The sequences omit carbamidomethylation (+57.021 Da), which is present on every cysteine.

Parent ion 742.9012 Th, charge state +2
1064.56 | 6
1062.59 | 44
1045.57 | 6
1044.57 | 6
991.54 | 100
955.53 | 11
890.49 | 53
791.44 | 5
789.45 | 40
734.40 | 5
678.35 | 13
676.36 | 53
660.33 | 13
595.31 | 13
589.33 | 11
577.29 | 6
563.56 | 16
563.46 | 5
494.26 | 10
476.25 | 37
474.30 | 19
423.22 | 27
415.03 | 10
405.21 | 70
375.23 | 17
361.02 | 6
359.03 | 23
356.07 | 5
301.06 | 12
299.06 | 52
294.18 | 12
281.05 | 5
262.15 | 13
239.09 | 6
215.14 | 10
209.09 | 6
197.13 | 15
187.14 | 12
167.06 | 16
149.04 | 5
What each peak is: y2 = 262.15, y3 = 375.23, y4 = 474.30, y5 = 589.33, y6 = 676.36, y7 = 789.45, y8 = 890.49, y9 = 991.54, y10 = 1062.59, b2 = 209.09, b4 = 423.22, b5 = 494.26, b6 = 595.31, y10-18 = 1044.57, b4-18 = 405.21, b5-18 = 476.25, b6-18 = 577.29, b7-18 = 678.35, b8-18 = 791.44, a3 = 294.18, internal-LT-28 = 187.14, internal-LT-18 = 197.13, internal-LT = 215.14, y10-18+i = 1045.57
ID: [Gln->pyro-Glu]-QPLTATTLSDVLSR
Estimated confidence: 99%
Modified residues: cyclisation to pyroglutamate on the N-terminus; Elemental formula: C64H109N17O23; Theoretical neutral mass: 1483.7882 Da; Share of listed intensity explained: 75%; Organism: Homo sapiens; Neutral mass: 1483.788 Da; Residues whose order the peaks leave open: Q1-P2, L3-T4, S13-R14

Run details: The specimen is from Homo sapiens. The proteins underwent trypsin digestion. Fragmentation type: HCD.